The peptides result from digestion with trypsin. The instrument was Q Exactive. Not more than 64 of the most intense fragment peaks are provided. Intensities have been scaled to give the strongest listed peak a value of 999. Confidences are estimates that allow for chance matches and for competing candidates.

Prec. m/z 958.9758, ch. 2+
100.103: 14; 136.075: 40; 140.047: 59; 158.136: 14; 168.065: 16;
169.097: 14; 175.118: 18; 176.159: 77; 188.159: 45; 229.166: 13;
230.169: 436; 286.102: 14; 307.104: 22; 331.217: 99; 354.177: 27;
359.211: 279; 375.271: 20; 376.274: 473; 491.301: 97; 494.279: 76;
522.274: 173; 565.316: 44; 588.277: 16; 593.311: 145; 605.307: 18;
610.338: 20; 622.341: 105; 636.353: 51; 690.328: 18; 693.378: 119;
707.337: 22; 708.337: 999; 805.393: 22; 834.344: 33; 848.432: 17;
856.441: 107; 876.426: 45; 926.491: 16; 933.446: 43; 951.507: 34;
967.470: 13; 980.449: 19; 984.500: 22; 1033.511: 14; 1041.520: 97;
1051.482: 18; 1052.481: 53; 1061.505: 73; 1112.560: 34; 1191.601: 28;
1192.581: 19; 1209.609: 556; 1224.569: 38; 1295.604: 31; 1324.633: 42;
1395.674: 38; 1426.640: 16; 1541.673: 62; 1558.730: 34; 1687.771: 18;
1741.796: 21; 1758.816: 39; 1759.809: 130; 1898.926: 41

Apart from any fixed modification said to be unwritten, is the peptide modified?
Yes. The peptide carries the following: a TMT 6/10/11-plex tag on the N-terminus and a TMT 6/10/11-plex tag on K13.

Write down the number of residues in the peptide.
A total of 13 residues.

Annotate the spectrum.
376.274 y1 +K[TMT6plex]; 491.301 y2 +D; 622.341 y3 +M; 693.378 y4 +A; 856.441 y5 +Y; 984.500 y6 +Q; 1041.520 y7 +G; 1112.560 y8 +A; 1209.609 y9 +P; 605.307 y9^2; 1324.633 y10 +D; 1395.674 y11 +A; 1558.730 y12 +Y; 359.211 b1 +[TMT6plex]-E; 522.274 b2 +Y; 593.311 b3 +A; 708.337 b4 +D; 805.393 b5 +P; 876.426 b6 +A; 933.446 b7 +G; 1061.505 b8 +Q; 1224.569 b9 +Y; 1295.604 b10 +A; 1426.640 b11 +M; 1541.673 b12 +D; 967.470 y6-NH3; 1191.601 y9-H2O; 1192.581 y9-NH3; 690.328 b4-H2O; 331.217 a1; 494.279 a2; 565.316 a3; 848.432 a6; 1033.511 a8; 169.097 int PA; 354.177 int PAGQ; 588.277 int PAGQYA; 136.075 immonium Y; 230.169 intact tag

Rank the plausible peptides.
{"[TMT6plex]-EYADPAGQYAMDK[TMT6plex]": "very high"}

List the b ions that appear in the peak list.
b1, b2, b3, b4, b5, b6, b7, b8, b9, b10, b11 and b12.

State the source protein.
Transmembrane protein 214 (NEMVEDRAFT_v1g244785, A7SEU8), residues 584 to 596.

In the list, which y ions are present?
y1, y2, y3, y4, y5, y6, y7, y8, y9, y10, y11 and y12.

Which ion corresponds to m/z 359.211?
mz=359.211; ion=b1; description=the first residue (E), charge 1+